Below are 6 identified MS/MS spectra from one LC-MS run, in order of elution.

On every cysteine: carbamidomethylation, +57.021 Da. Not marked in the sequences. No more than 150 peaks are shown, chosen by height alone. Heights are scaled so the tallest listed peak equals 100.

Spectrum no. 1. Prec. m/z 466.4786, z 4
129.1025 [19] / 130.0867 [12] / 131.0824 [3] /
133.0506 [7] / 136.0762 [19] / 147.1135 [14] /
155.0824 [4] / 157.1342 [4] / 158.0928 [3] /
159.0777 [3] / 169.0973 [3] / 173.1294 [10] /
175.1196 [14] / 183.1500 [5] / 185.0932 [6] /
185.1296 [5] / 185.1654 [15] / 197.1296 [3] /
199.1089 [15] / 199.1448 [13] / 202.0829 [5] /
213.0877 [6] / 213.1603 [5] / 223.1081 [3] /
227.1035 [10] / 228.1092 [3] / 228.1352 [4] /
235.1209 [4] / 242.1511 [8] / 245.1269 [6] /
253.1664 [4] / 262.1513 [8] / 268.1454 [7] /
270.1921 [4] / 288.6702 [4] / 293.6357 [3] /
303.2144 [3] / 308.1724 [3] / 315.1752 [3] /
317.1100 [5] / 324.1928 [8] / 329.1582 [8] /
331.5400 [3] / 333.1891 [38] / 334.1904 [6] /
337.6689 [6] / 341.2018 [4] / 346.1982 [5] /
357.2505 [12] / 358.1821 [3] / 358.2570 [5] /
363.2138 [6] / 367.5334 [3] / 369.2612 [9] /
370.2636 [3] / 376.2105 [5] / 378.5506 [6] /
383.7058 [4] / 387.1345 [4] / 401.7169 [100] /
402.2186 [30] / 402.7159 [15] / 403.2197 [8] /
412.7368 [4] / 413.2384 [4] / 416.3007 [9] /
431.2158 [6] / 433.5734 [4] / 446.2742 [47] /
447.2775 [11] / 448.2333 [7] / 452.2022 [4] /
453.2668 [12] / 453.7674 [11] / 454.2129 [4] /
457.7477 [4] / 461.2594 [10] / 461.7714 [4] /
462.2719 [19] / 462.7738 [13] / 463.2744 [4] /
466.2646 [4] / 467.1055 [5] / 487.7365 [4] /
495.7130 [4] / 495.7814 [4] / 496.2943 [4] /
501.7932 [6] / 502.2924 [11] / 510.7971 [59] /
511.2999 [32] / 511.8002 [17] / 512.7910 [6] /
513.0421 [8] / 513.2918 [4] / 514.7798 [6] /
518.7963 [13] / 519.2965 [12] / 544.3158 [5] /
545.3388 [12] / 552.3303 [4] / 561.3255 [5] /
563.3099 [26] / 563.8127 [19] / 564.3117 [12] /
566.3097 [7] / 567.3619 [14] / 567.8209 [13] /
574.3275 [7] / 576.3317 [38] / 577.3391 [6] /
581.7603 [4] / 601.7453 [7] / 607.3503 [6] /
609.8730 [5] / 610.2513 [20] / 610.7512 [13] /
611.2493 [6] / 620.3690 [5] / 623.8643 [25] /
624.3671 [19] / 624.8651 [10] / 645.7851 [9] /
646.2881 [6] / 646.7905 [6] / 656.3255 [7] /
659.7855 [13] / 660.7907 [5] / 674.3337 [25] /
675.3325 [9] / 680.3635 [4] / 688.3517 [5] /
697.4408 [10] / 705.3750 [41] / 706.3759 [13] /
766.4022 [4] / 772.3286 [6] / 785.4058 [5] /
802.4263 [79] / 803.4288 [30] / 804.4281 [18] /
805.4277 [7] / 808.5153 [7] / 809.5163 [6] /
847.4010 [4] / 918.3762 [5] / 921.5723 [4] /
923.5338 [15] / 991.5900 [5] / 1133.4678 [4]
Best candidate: SNDPHGLHCSGGVVLASR (90%)
Mods: only the fixed ones; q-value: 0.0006; Precursor neutral mass: 1861.885 Da
Explained peaks:
158.0928 → y1-NH3+
175.1196 → y1+
202.0829 → b2+
245.1269 → y2-NH3+
262.1513 → y2+
315.1752 → y3-H2O+
317.1100 → b3+
333.1891 → y3+
334.1904 → y3+ iso1
446.2742 → y4+
447.2775 → y4+ iso1
545.3388 → y5+
610.2513 → b12++
610.7512 → b12++ iso1
611.2493 → b12++ iso2
659.7855 → b13++

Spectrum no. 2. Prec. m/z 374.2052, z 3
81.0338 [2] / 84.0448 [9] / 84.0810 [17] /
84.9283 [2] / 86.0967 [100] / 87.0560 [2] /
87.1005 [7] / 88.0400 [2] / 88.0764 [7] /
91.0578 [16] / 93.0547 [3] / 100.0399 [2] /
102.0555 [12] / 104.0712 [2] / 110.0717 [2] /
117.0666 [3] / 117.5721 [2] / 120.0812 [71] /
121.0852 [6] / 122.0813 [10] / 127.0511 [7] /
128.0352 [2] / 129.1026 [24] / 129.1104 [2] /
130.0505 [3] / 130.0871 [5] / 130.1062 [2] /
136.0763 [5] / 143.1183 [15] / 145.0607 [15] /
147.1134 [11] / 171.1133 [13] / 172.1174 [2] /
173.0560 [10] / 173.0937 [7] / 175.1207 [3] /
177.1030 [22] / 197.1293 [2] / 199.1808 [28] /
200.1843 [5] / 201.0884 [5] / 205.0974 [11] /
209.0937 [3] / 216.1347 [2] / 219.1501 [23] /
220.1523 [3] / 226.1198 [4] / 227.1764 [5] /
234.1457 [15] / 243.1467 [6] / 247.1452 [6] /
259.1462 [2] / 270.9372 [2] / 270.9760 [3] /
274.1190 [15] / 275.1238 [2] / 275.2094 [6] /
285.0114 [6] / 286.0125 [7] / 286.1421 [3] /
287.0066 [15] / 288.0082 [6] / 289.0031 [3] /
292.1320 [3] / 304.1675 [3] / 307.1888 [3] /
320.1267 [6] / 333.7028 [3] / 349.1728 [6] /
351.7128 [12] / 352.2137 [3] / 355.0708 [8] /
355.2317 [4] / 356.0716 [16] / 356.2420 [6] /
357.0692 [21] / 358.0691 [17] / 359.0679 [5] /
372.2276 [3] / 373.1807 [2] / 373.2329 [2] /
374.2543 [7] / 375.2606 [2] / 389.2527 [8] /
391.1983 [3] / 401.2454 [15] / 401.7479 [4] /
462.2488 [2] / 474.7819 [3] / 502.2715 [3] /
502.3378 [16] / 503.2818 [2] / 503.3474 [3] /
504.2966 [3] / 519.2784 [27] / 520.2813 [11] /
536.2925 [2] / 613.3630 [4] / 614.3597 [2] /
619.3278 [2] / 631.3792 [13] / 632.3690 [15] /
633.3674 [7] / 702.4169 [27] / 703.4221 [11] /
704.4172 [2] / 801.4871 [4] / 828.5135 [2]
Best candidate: GDFVKGRWR (95%)
Mods: none; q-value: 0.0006; Precursor neutral mass: 1119.594 Da
Explained peaks:
84.0810 → immonium K-NH3
88.0400 → immonium D
120.0812 → immonium F
121.0852 → immonium F iso1
145.0607 → a2+
173.0560 → b2+
175.1207 → y1+
292.1320 → a3+
320.1267 → b3+
351.7128 → y5++
352.2137 → y5++ iso1
401.2454 → y6++
401.7479 → y6++ iso1
474.7819 → y7++
702.4169 → y5+
703.4221 → y5+ iso1
801.4871 → y6+

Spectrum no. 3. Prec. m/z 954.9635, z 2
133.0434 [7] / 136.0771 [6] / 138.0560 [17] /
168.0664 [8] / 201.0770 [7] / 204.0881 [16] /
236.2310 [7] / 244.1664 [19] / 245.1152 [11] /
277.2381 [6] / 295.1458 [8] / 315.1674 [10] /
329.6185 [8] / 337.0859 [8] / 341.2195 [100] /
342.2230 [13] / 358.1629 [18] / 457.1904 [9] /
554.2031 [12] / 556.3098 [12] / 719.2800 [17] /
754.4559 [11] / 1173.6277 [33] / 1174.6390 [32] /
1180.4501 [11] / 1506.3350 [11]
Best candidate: GVGTCNFGGAAYVVSQPPK (90%)
Mods: only the fixed ones; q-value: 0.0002; Precursor neutral mass: 1907.912 Da
Explained peaks:
133.0434 → immonium C(cam)
136.0771 → immonium Y
244.1664 → y2+
315.1674 → b4+
341.2195 → y3+
342.2230 → y3+ iso1
457.1904 → b5-H2O+
556.3098 → y5+
719.2800 → b7-NH3+
1173.6277 → y12+
1174.6390 → y12+ iso1

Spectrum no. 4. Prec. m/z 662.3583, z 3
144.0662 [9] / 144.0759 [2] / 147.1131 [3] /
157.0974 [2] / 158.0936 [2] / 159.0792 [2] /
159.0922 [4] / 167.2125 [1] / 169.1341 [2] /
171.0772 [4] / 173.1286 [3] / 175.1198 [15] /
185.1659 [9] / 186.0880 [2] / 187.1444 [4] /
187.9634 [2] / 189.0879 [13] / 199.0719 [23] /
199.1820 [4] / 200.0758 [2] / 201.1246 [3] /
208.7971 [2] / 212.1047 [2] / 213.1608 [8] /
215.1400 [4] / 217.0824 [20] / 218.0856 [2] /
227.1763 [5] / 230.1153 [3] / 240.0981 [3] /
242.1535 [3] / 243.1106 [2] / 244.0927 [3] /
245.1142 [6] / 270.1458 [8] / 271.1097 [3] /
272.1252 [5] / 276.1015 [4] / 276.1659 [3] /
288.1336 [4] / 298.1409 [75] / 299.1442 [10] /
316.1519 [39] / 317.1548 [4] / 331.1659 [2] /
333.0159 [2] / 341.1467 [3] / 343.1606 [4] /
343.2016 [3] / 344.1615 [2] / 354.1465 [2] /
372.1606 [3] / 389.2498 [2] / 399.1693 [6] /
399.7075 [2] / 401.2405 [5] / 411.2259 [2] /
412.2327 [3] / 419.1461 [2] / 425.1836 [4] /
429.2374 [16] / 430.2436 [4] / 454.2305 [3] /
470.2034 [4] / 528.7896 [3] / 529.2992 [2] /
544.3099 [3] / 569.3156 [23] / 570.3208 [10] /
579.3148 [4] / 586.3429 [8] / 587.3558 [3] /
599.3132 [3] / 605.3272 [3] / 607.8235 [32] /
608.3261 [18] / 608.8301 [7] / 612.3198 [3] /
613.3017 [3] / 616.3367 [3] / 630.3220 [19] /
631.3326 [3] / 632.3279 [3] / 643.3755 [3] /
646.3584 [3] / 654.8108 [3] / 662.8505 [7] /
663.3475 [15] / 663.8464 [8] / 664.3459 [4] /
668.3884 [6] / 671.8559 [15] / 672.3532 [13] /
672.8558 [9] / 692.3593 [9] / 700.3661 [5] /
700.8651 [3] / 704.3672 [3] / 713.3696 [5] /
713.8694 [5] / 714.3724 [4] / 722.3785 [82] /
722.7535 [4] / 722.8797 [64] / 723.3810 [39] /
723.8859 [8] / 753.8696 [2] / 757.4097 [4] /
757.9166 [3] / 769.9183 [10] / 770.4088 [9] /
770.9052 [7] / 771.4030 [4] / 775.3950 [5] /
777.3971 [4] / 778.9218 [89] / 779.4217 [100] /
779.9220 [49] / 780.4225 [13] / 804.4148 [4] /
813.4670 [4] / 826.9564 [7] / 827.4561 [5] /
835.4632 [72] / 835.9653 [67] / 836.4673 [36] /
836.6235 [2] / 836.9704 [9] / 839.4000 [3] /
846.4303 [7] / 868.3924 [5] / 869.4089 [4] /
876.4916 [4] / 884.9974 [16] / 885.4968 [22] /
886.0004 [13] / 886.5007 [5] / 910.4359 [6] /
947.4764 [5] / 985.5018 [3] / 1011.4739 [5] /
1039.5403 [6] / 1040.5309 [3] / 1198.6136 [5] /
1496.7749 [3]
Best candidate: DTVILTQGTGWQVPTGRR (99%)
Mods: none; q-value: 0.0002; Precursor neutral mass: 1984.053 Da
Explained peaks:
158.0936 → y1-NH3+
159.0922 → immonium W
173.1286 → internal TV-CO
175.1198 → y1+
185.1659 → internal VI-CO
186.0880 → internal QG
187.1444 → internal LT-CO
189.0879 → a2+
199.0719 → b2-H2O+
199.1820 → internal IL-CO
200.0758 → b2-H2O+ iso1
201.1246 → internal TV
212.1047 → internal TQ-H2O
213.1608 → internal VI
215.1400 → internal LT
217.0824 → b2+
218.0856 → b2+ iso1
227.1763 → internal IL
230.1153 → internal TQ
298.1409 → b3-H2O+
299.1442 → b3-H2O+ iso1
316.1519 → b3+
317.1548 → b3+ iso1
343.2016 → internal LTQ
401.2405 → a4+
411.2259 → b4-H2O+
412.2327 → internal PTGR
429.2374 → b4+
430.2436 → b4+ iso1
528.7896 → y9++
569.3156 → y5-NH3+
570.3208 → y5-NH3+ iso1
579.3148 → y10++
586.3429 → y5+
599.3132 → y11-NH3++
607.8235 → y11++
608.3261 → y11++ iso1
608.8301 → y11++ iso2
643.3755 → b6+
668.3884 → y6-NH3+
671.8559 → y12++
672.3532 → y12++ iso1
672.8558 → y12++ iso2
713.3696 → y13-H2O++
713.8694 → y13-NH3++
714.3724 → y13-NH3++ iso1
722.3785 → y13++
722.8797 → y13++ iso1
723.3810 → y13++ iso2
723.8859 → y13++ iso3
769.9183 → y14-H2O++
770.4088 → y14-NH3++
770.9052 → y14-NH3++ iso1
771.4030 → y14-NH3++ iso2
778.9218 → y14++
779.4217 → y14++ iso1
779.9220 → y14++ iso2
780.4225 → y14++ iso3
813.4670 → y7+
826.9564 → y15-NH3++
827.4561 → y15-NH3++ iso1
835.4632 → y15++
835.9653 → y15++ iso1
836.4673 → y15++ iso2
836.9704 → y15++ iso3
876.4916 → y16-NH3++
884.9974 → y16++
885.4968 → y16++ iso1
886.0004 → y16++ iso2
886.5007 → y16++ iso3
1039.5403 → y9-NH3+
1496.7749 → b14+

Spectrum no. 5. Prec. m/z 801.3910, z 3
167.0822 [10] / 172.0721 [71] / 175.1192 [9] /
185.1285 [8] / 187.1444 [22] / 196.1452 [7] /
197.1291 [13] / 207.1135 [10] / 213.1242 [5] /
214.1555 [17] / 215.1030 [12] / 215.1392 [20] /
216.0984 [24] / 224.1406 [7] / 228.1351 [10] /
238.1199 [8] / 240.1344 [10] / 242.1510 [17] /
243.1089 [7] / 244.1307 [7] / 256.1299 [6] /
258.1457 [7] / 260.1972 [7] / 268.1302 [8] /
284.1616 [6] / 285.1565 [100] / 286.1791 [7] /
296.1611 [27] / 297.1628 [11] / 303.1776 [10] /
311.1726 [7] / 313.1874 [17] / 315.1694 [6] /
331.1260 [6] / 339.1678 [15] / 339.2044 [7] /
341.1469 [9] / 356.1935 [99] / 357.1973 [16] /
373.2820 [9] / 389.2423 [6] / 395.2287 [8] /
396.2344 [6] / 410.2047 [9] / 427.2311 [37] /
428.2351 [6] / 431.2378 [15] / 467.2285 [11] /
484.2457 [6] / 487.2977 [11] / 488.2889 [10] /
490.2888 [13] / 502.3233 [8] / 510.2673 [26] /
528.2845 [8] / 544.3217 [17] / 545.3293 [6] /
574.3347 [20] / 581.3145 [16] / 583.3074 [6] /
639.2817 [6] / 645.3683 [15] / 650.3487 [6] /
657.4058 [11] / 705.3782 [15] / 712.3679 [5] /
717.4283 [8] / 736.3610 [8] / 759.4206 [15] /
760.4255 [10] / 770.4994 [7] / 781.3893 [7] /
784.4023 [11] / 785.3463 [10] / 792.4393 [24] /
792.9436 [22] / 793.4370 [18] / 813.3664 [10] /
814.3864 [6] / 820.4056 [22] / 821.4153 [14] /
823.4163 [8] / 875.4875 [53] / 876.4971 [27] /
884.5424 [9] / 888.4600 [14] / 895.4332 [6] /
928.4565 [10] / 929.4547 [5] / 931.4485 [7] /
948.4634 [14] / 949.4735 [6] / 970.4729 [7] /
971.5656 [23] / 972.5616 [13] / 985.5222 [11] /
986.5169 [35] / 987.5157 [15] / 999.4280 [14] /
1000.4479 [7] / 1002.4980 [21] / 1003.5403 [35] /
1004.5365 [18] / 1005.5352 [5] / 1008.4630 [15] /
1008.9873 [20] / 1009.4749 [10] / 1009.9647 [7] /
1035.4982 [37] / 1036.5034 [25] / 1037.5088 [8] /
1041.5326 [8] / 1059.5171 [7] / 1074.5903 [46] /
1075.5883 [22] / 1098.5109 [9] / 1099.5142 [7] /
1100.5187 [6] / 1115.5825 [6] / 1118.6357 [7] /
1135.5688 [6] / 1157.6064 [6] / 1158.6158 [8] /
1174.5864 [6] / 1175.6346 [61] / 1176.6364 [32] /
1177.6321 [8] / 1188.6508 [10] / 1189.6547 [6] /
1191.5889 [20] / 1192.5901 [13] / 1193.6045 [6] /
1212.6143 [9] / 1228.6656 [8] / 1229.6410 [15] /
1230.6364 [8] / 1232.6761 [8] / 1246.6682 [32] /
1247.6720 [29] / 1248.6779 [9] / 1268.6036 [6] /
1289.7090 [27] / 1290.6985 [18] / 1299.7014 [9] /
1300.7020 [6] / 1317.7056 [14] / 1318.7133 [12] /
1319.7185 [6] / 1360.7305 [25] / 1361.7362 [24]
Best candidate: VDAPSIADDDVLGVSQDSQTLEK (90%)
Mods: none; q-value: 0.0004; Precursor neutral mass: 2401.151 Da
Explained peaks:
215.1030 → b2+
258.1457 → a3+
268.1302 → b3-H2O+
389.2423 → y3+
490.2888 → y4+
583.3074 → b6+
705.3782 → y6+
820.4056 → y7+
821.4153 → y7+ iso1
948.4634 → y8+
949.4735 → y8+ iso1
999.4280 → b10+
1035.4982 → y9+
1036.5034 → y9+ iso1
1037.5088 → y9+ iso2
1191.5889 → y11+
1192.5901 → y11+ iso1
1268.6036 → b13+

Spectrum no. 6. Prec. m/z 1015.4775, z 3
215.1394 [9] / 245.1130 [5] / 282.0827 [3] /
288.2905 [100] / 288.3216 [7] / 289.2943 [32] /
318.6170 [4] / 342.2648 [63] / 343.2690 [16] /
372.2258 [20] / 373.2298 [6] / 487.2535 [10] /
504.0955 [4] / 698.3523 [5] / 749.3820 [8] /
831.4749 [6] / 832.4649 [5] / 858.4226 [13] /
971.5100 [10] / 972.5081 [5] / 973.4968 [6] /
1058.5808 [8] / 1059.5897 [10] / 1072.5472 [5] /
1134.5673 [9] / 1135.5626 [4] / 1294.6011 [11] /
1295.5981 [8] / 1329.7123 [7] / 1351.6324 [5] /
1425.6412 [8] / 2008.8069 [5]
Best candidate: EIAAFFAHVAQETGFMCYIEEIDGPAK (90%)
Mods: only the fixed ones; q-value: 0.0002; Precursor neutral mass: 3043.411 Da
Explained peaks:
215.1394 → a2+
372.2258 → y4+
373.2298 → y4+ iso1
487.2535 → y5+
858.4226 → y8+
971.5100 → y9+
972.5081 → y9+ iso1
1134.5673 → y10+
1135.5626 → y10+ iso1
1294.6011 → y11+
1295.5981 → y11+ iso1
1425.6412 → y12+

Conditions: Recorded for this sample: organism: Arabidopsis thaliana; strain: Columbia; material: submerged culture medium; genotype: wild type; medium: B5 liquid medium with 1% sucrose; extract: Lys-C/trypsin digest. The digesting enzyme was trypsin. Spectra were recorded on Q Exactive using HCD fragmentation.